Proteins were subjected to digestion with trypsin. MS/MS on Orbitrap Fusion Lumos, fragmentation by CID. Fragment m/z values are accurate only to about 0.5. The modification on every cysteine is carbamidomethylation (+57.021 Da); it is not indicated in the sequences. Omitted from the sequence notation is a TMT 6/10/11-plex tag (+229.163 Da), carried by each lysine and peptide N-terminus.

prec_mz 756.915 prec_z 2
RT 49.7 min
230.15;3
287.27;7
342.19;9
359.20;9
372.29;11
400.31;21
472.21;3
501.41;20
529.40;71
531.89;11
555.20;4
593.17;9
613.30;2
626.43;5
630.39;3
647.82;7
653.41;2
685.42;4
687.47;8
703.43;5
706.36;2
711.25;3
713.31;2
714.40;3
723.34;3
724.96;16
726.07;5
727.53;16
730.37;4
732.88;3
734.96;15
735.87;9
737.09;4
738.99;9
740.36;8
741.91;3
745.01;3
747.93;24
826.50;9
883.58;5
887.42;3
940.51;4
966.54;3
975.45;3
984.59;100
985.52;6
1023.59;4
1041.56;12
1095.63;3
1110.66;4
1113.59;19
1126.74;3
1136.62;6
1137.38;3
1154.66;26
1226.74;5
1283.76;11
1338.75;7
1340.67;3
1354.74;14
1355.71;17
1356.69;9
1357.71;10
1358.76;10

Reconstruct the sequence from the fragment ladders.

The uncharged mass of the precursor at m/z 756.915 (2+) is 1511.815 Da.

y ions read from the C-terminal end; the starting point is water plus a proton (19.018):
y ion 359.20: +340.18 = a stretch that the mass alone does not identify
y ion 472.21: +113.01 = L/I
y ion 630.39: +158.18 = a gap, perhaps A + S, or G + T
y ion 687.47: +57.08 = G
y ion 887.42: +199.95 = a gap, perhaps A + E, or L/I + S, or T + V
y ion 984.59: +97.17 = P
y ion 1113.59: +129.00 = E
y ion 1226.74: +113.15 = L/I
Whole peptide (MH+) minus the last y ion: 286.08 = G with the terminal +229.16

b ions in order from the N-terminus, measured from a proton (1.007):
b1 287.27: +286.26 = G with the terminal +229.16
b2 400.31: +113.04 = L/I
b3 529.40: +129.09 = E
b4 626.43: +97.03 = P
b6 826.50: +200.07 = a gap, perhaps A + E, or L/I + S, or T + V
b7 883.58: +57.08 = G
b8 940.51: +56.93 = G
b9 1041.56: +101.05 = T
b10 1154.66: +113.10 = L/I
b12 1338.75: +184.09 = a gap, perhaps A + L/I, or P + S
MH+ less water exceeds the last b ion by 156.06, corresponding to R

That gives GLEP[gap 200.07]GGTL[gap 184.09]R; these steps do not settle the rest. L = Leu or Ile.

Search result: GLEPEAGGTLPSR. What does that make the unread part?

200.07: EA, 200.080 by calculation
184.09: PS, 184.085 by calculation
Its calculated mass is 1511.815 Da, and the precursor gives 1511.815.

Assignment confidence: 0.99
Identified fragments:
b1: 287.27
y3-NH3: 342.19
y3: 359.20
a2: 372.29
b2: 400.31
y4: 472.21
a3: 501.41
b3: 529.40
y6-NH3: 613.30
b4: 626.43
y6: 630.39
y7: 687.47
a5: 727.53
y8-H2O: 740.36
prec-H2O++: 747.93
b6: 826.50
b7: 883.58
y9: 887.42
b8: 940.51
y10-H2O: 966.54
y10: 984.59
y10 M+1: 985.52
b9-H2O: 1023.59
b9: 1041.56
y11-H2O: 1095.63
y11: 1113.59
a10: 1126.74
b10-H2O: 1136.62
b10: 1154.66
y12: 1226.74
b12: 1338.75